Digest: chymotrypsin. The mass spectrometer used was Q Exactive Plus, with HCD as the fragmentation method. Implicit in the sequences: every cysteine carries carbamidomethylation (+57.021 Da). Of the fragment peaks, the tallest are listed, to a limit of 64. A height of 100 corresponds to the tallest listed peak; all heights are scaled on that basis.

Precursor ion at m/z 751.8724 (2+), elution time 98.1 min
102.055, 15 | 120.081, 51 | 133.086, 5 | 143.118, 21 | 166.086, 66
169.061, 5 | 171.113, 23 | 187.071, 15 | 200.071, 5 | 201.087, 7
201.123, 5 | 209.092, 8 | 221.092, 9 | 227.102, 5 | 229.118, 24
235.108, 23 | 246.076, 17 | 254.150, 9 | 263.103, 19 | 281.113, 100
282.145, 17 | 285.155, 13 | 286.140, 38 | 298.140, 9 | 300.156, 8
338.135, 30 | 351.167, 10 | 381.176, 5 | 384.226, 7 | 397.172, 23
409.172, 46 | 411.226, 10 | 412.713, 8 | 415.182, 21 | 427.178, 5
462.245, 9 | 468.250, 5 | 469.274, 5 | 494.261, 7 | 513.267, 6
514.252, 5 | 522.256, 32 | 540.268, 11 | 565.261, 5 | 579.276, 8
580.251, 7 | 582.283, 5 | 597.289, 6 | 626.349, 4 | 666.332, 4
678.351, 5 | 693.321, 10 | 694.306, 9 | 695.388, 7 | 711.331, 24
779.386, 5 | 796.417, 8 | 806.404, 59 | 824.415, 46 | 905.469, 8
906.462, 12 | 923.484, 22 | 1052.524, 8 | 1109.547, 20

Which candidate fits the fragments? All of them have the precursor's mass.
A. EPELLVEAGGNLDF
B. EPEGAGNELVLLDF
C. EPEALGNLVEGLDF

Option C: EPEALGNLVEGLDF. The counts of b and y ions that match are 6 for A, 4 for B and 12 for C.

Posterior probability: 99%
Assignments:
mz,ion
102.055,a1
120.081,imm. F
143.118,int LG-CO
166.086,y1
169.061,int EG-H2O
171.113,int LG
187.071,int EG
201.087,int EA
201.123,int VE-CO
209.092,b2-H2O
227.102,b2
229.118,int VE
263.103,y2-H2O
281.113,y2
282.145,int EGL-H2O
285.155,int LGN
286.140,int VEG
298.140,int PEA
300.156,int EGL
338.135,b3-H2O
384.226,int GNLV
409.172,b4-H2O
411.226,int PEAL
415.182,int EGLD
427.178,b4
522.256,b5-H2O
540.268,b5
579.276,b6-H2O
597.289,b6
693.321,b7-H2O
694.306,b7-NH3
711.331,b7
796.417,a8
806.404,b8-H2O
824.415,b8
905.469,b9-H2O
906.462,y8
923.484,b9
1052.524,b10
1109.547,b11